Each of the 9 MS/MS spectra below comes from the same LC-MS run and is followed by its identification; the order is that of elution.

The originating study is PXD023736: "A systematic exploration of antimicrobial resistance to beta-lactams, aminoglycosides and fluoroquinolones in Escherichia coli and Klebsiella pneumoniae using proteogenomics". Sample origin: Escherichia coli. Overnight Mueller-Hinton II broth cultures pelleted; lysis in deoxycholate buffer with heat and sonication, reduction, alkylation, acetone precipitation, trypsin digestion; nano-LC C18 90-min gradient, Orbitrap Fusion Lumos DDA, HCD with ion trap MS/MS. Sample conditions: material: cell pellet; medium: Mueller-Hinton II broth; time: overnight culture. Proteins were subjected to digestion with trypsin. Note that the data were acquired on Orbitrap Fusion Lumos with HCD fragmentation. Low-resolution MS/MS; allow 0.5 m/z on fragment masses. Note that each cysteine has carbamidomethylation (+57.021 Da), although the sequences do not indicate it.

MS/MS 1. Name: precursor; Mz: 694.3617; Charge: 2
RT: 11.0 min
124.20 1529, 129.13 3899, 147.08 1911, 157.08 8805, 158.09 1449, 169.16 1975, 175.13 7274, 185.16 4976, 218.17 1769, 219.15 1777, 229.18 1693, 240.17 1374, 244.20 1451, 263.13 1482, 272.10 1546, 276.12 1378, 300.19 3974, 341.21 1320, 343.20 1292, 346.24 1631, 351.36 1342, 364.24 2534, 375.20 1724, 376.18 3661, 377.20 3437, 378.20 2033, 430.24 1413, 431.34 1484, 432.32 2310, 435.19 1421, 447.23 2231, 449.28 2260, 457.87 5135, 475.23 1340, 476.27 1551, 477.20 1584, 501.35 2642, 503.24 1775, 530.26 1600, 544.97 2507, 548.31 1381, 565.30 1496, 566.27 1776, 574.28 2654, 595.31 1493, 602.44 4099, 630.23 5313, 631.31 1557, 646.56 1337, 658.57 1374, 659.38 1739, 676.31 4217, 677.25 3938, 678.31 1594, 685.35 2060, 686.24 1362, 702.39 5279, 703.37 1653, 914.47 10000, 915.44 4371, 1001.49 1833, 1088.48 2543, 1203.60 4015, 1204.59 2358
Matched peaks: 175.13 y(1) +R, 276.12 y(2) +T, 503.24 y(4) +NL, 574.28 y(5) +A, 702.39 y(6) +K, 914.47 y(8) +PD, 457.87 y(8)²⁺, 1001.49 y(9) +S, 501.35 y(9)²⁺, 1088.48 y(10) +S, 544.97 y(10)²⁺, 1203.60 y(11) +D, 602.44 y(11)²⁺, 185.16 b(2) +AI, 300.19 b(3) +D, 157.08 a(2), 272.10 a(3), 703.37 y(6) isotope, 915.44 y(8) isotope, 1204.59 y(11) isotope
Best hit: AIDSSPDKANLTR (confidence 99%)
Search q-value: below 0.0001
Observed mass: 1386.709 Da

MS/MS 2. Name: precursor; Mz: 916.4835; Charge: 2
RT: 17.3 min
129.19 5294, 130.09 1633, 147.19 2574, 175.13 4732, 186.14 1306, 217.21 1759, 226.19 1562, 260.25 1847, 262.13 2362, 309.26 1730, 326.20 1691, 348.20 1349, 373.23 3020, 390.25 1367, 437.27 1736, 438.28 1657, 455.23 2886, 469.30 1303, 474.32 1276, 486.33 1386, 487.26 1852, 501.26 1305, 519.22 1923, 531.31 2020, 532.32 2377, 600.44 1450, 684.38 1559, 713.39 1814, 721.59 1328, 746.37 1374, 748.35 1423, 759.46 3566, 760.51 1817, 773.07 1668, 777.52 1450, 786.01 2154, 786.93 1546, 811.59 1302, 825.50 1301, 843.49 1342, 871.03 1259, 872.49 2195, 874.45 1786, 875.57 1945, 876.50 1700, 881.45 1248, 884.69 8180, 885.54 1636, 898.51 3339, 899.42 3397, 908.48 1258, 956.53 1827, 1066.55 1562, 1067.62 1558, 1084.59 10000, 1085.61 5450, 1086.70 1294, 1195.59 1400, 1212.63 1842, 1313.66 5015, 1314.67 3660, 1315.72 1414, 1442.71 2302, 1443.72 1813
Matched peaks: 147.19 y(1) +K, 260.25 y(2) +L, 373.23 y(3) +L, 474.32 y(4) +T, 759.46 y(6) +RE, 874.45 y(7) +D, 1084.59 y(9) +PI, 1212.63 y(10) +Q, 1313.66 y(11) +T, 1442.71 y(12) +E, 786.01 y(13)²⁺ +K, 262.13 b(2) +M(ox)N, 390.25 b(3) +K, 519.22 b(4) +E, 748.35 b(6) +TQ, 129.19 y(1)-H2O, 1066.55 y(9)-H2O, 1195.59 y(10)-NH3, 501.26 b(4)-H2O, 760.51 y(6) isotope, 1085.61 y(9) isotope, 1314.67 y(11) isotope, 1443.72 y(12) isotope
Best hit: M(ox)NKETQPIDRETLLK (confidence 99%)
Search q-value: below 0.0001
Observed mass: 1830.952 Da

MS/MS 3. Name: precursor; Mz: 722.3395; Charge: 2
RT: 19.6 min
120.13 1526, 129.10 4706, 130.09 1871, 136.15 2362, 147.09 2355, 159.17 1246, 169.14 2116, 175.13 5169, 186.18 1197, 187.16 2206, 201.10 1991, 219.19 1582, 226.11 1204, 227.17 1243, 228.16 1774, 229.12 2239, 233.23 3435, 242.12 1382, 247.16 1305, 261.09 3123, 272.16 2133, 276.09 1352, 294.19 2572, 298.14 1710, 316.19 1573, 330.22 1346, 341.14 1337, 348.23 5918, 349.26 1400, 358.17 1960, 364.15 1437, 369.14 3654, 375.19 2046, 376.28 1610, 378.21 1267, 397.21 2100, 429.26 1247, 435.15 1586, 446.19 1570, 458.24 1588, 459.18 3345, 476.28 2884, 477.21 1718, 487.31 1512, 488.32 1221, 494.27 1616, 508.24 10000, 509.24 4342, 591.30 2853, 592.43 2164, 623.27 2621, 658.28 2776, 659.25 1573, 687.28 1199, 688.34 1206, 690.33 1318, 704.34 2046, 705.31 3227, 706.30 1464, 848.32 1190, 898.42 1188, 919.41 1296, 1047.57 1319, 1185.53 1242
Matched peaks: 147.09 y(1) +K, 261.09 y(2) +N, 375.19 y(3) +N, 591.30 y(5) +SE, 690.33 y(6) +V, 848.32 y(8) +SA, 919.41 y(9) +A, 1047.57 y(10) +Q, 298.14 b(3) +(pyro)-QAD, 397.21 b(4) +V, 129.10 y(1)-H2O, 358.17 y(3)-NH3, 508.24 b(5)-NH3, 369.14 a(4), 509.24 b(5)-NH3 isotope
Best hit: (pyro)-QADVQASAVSENNK (confidence 99%)
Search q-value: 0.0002
Observed mass: 1442.664 Da

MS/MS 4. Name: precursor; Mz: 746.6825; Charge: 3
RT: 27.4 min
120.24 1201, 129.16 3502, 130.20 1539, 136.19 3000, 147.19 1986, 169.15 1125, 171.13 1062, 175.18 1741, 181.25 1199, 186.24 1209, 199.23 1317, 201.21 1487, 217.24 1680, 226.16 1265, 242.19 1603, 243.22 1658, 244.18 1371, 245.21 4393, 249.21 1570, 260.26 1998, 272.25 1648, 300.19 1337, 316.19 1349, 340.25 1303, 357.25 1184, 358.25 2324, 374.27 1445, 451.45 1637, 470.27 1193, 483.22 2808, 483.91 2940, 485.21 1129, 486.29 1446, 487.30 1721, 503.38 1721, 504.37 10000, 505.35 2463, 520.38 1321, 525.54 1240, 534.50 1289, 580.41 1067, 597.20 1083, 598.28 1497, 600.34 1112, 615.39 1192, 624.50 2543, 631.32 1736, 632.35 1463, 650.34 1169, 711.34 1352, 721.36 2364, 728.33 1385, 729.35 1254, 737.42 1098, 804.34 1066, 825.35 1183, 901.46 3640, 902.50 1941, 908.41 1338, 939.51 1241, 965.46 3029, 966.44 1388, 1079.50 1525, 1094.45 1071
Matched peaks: 147.19 y(1) +K, 260.26 y(2) +I, 374.27 y(3) +N, 503.38 y(4) +E, 650.34 y(5) +F, 721.36 y(6) +A, 965.46 y(8) +PM(ox), 186.24 b(2) +QG, 615.39 b(6), 728.33 b(7) +L, 129.16 y(1)-H2O, 242.19 y(2)-H2O, 243.22 y(2)-NH3, 357.25 y(3)-NH3, 486.29 y(4)-NH3, 169.15 b(2)-NH3, 598.28 b(6)-NH3, 711.34 b(7)-NH3, 939.51 b(9)-NH3, 120.24 imm(F), 966.44 y(8) isotope
Best hit: QGEGKDLNNESTPM(ox)AFENIK (confidence 99%)
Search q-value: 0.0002
Observed mass: 2237.026 Da

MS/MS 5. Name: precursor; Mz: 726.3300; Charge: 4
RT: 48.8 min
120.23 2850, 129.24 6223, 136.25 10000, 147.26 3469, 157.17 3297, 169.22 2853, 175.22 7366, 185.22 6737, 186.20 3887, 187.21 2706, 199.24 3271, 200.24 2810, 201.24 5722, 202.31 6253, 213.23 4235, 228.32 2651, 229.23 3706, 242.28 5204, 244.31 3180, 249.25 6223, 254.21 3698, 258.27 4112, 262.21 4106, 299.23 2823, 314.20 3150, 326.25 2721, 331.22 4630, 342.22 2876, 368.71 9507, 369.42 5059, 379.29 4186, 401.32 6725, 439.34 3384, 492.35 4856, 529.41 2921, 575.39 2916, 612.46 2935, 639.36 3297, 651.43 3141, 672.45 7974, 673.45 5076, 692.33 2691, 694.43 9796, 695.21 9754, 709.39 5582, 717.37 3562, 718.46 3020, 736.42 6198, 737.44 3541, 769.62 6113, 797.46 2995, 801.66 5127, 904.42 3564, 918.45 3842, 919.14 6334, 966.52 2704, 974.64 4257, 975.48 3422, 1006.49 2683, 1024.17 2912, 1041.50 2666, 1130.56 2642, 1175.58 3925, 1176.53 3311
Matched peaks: 175.22 y(1) +R, 379.29 y(3) +GF, 492.35 y(4) +L, 639.36 y(5) +M(ox), 736.42 y(6) +P, 612.46 y(10)²⁺, 1006.49 y(17)²⁺, 202.31 b(2) +SN, 331.22 b(3) +E, 157.17 y(1)-H2O, 120.23 imm(F), 136.25 imm(Y), 737.44 y(6) isotope
Best hit: SNEYANLVGGERYEPDEENPM(ox)LGFR (confidence 90%)
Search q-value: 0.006
Observed mass: 2901.291 Da

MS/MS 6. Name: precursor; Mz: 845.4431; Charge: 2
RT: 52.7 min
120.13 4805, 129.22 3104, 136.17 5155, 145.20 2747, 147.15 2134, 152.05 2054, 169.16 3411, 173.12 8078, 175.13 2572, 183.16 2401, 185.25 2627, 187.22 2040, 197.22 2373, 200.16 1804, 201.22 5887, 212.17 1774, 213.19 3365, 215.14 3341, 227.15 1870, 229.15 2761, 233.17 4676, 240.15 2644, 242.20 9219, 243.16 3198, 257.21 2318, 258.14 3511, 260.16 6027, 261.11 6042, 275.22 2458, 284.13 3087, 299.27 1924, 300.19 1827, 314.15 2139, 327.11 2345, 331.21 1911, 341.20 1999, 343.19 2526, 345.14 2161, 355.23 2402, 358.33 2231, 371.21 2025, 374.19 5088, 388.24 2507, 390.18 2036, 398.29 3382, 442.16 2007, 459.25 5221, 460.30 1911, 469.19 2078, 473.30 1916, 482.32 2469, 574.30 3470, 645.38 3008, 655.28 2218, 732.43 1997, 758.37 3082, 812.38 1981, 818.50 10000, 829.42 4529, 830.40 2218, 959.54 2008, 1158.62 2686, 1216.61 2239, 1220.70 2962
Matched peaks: 147.15 y(1) +K, 275.22 y(2) +Q, 388.24 y(3) +L, 459.25 y(4) +A, 574.30 y(5) +D, 645.38 y(6) +A, 758.37 y(7) +L, 829.42 y(8) +A, 1216.61 y(12), 173.12 b(2) +TA, 260.16 b(3) +S, 257.21 y(2)-H2O, 258.14 y(2)-NH3, 371.21 y(3)-NH3, 442.16 y(4)-NH3, 355.23 b(4)-H2O, 145.20 a(2), 345.14 a(4), 460.30 y(4) isotope, 830.40 y(8) isotope
Best hit: TASITGACVALADALQK (confidence 99%)
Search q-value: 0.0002
Observed mass: 1688.872 Da

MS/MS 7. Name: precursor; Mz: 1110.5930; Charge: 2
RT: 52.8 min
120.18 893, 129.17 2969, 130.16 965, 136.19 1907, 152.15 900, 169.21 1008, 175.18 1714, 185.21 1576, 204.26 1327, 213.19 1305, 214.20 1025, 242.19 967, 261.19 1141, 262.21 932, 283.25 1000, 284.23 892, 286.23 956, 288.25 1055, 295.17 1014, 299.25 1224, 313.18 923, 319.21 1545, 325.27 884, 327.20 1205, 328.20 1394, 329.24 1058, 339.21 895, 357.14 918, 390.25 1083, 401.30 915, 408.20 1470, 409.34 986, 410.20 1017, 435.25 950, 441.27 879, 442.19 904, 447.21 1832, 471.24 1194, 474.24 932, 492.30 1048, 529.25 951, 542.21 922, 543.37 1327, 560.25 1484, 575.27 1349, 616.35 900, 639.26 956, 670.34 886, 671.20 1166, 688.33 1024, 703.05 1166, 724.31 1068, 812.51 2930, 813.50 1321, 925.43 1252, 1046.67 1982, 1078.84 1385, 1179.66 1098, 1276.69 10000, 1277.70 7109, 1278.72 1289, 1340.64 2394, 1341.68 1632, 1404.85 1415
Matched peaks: 175.18 y(1) +R, 288.25 y(2) +I, 401.30 y(3) +L, 529.25 y(4) +Q, 616.35 y(5) +S, 812.51 y(7) +PV, 1340.64 y(12), 492.30 b(5), 639.26 b(6) +F, 327.20 b(4)-H2O, 474.24 b(5)-H2O, 204.26 a(3), 724.31 a(7), 120.18 imm(F), 813.50 y(7) isotope, 1341.68 y(12) isotope
Best hit: GSSLM(ox)FLKPGM(ox)QVPVSQLIR (confidence 90%)
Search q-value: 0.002
Observed mass: 2219.171 Da

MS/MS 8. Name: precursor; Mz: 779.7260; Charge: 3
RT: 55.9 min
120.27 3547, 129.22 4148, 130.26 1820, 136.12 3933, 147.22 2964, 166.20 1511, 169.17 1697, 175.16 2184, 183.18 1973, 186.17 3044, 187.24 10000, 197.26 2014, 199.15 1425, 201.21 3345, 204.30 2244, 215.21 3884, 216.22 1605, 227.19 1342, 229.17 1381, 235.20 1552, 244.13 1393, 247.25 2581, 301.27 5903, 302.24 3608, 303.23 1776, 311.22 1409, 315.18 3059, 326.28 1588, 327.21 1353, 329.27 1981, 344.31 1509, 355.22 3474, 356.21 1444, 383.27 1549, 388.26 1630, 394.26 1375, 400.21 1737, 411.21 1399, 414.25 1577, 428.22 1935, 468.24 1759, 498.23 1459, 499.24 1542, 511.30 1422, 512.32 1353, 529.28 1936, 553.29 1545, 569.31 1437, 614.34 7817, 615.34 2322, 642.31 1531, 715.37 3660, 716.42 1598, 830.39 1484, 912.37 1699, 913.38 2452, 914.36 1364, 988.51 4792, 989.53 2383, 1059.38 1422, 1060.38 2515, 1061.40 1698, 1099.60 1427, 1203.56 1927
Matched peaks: 147.22 y(1) +K, 388.26 y(3) +QL, 614.34 y(5) +PE, 715.37 y(6) +T, 830.39 y(7) +D, 988.51 y(9) +GT, 1203.56 y(11) +SQ, 215.21 b(2) +TL, 329.27 b(3) +N, 400.21 b(4) +A, 529.28 b(5) +E, 642.31 b(6) +I, 129.22 y(1)-H2O, 1099.60 y(10)-NH3, 197.26 b(2)-H2O, 311.22 b(3)-H2O, 383.27 b(4)-NH3, 511.30 b(5)-H2O, 187.24 a(2), 301.27 a(3), 120.27 imm(F), 615.34 y(5) isotope, 716.42 y(6) isotope, 989.53 y(9) isotope
Best hit: TLNAEIVFVM(ox)SQGTDTPEQLK (confidence 99%)
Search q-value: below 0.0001
Observed mass: 2336.156 Da

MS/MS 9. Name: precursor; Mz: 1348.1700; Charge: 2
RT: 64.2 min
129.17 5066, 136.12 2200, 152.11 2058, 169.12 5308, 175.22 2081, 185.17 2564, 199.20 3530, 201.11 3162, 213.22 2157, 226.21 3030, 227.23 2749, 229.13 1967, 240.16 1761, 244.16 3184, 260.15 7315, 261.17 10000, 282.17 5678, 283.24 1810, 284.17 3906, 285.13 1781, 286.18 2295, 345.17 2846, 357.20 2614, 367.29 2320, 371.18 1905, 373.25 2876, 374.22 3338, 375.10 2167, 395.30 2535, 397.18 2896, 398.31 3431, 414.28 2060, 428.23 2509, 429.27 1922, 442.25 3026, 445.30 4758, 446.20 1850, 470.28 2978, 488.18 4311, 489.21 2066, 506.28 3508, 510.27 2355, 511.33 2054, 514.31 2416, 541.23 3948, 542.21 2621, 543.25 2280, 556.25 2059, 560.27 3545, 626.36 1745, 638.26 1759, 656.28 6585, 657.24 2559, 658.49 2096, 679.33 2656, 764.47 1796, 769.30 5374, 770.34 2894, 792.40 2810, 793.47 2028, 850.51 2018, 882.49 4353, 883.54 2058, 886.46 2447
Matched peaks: 261.17 y(2) +NK, 374.22 y(3) +I, 445.30 y(4) +A, 560.27 y(5) +D, 260.15 b(3) +SGD, 373.25 b(4) +I, 488.18 b(5) +D, 656.28 b(7) +PA, 769.30 b(8) +I, 882.49 b(9) +I, 129.17 y(1)-H2O, 357.20 y(3)-NH3, 428.23 y(4)-NH3, 470.28 b(5)-H2O, 638.26 b(7)-H2O, 345.17 a(4), 446.20 y(4) isotope, 657.24 b(7) isotope, 770.34 b(8) isotope, 883.54 b(9) isotope
Best hit: SGDIDPAIIFHLHDTLGM(ox)SVDAINK (confidence 90%)
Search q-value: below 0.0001
Observed mass: 2694.325 Da